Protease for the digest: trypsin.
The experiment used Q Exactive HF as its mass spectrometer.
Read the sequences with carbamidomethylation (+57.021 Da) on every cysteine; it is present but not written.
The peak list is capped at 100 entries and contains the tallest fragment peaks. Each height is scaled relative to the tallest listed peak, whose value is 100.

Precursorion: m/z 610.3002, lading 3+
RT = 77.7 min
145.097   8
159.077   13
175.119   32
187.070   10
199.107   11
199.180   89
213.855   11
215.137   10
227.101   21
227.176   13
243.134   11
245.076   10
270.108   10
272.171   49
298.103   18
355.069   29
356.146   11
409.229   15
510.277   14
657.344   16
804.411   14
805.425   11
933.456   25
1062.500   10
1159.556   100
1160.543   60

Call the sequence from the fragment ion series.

Taking the precursor at m/z 610.3002 with its charge of 3+, we get a neutral mass of 1827.879 Da.

Take water plus a proton (19.018) as the start and read the y series from the C-terminus:
y1 175.119: +156.101 = R
y2 272.171: +97.052 = P
y3 409.229: +137.058 = H
y4 510.277: +101.048 = T
y5 657.344: +147.067 = F
y6 804.411: +147.067 = F
y7 933.456: +129.045 = E
y8 1062.500: +129.044 = E
y9 1159.556: +97.056 = P
End of the y ladder to MH+: 669.33 = a gap of unknown composition

These steps get as far as [gap 669.33]PEEFFTHPR, leaving the gaps open.

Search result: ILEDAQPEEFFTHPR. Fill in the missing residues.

Gap 669.33 -> ILEDAQ (669.333)
Its calculated mass is 1827.879 Da, and the precursor gives 1827.879.

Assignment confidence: very strong
Ion assignments:
ion	m/z
internal-DA-CO	159.08
y1	175.12
internal-DA	187.07
internal-PE-CO	199.11
a2	199.18
internal-LE-CO	215.14
internal-PE	227.10
b2	227.18
internal-LE	243.13
internal-ED	245.08
y2	272.17
internal-PEE	356.15
y3	409.23
y4	510.28
y5	657.34
y6	804.41
y7	933.46
y8	1062.50
y9	1159.56